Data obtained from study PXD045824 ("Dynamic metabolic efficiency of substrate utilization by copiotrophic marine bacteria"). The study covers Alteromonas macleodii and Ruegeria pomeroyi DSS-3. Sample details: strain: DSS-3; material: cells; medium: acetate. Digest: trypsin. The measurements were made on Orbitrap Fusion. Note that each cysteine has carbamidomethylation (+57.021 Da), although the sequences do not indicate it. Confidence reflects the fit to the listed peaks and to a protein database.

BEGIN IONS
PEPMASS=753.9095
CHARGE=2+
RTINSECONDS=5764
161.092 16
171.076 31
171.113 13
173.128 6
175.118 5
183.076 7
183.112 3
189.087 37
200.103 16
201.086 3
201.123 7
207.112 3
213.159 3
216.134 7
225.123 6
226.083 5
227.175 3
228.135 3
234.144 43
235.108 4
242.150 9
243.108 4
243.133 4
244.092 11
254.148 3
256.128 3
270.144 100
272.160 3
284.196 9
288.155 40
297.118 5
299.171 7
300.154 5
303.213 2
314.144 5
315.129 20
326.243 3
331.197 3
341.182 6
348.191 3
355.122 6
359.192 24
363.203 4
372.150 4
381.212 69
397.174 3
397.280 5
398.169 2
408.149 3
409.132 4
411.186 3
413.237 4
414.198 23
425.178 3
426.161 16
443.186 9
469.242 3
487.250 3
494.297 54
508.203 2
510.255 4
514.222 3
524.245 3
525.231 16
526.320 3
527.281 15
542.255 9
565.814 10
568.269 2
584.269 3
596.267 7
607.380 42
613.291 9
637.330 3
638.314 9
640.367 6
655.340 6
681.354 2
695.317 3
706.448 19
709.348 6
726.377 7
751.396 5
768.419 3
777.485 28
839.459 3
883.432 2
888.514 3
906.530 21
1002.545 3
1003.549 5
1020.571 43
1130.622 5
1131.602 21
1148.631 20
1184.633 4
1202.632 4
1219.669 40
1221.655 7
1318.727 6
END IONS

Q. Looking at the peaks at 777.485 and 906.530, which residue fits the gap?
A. The interval measures 129.045 and matches glutamate (E), residue mass 129.043.

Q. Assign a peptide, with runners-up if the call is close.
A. STVAQNEAVIIFSK
ID confidence: confident, 99%
Could also be: nothing close

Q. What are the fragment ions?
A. a2 at 161.09, b2-H2O at 171.08, int(VA) at 171.11, int(TV-CO) at 173.13, int(EA-H2O) at 183.08, int(TV-H2O) at 183.11, b2 at 189.09, int(AQ) at 200.10, int(EA) at 201.09, int(TV) at 201.12, int(FS-CO) at 207.11, int(VI) at 213.16, y2-H2O at 216.13, int(NE-H2O) at 226.08, int(II) at 227.18, y2 at 234.14, int(FS) at 235.11, int(QN) at 243.11, int(NE) at 244.09, int(TVA-H2O) at 254.15, b3-H2O at 270.14, int(TVA) at 272.16, int(AVI) at 284.20, b3 at 288.16, int(NEA-H2O) at 297.12, int(VAQ) at 299.17, int(EAV) at 300.15, int(AQN) at 314.14, int(NEA) at 315.13, int(VII) at 326.24, a4 at 331.20, b4-H2O at 341.18, int(IFS) at 348.19, b4 at 359.19, y3-H2O at 363.20, int(QNE) at 372.15, y3 at 381.21, int(AVII) at 397.28, int(EAVI) at 413.24, int(NEAV) at 414.20, int(AQNE) at 443.19, b5-H2O at 469.24, b5 at 487.25, y4 at 494.30, y10-H2O 2+ at 565.81, b6-NH3 at 584.27, y5 at 607.38, y6 at 706.45, y7 at 777.49, y8-H2O at 888.51, y8 at 906.53, y9-NH3 at 1003.55, y9 at 1020.57, y10-H2O at 1130.62, y10-NH3 at 1131.60, y10 at 1148.63, y11-NH3 at 1202.63, y11 at 1219.67, y12 at 1318.73

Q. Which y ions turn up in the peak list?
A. y2, y3, y4, y5, y6, y7, y8, y9, y10, y11 and y12.

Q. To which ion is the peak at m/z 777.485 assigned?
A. mz=777.485; ion=y7; description=the last 7 residues (AVIIFSK), charge 1+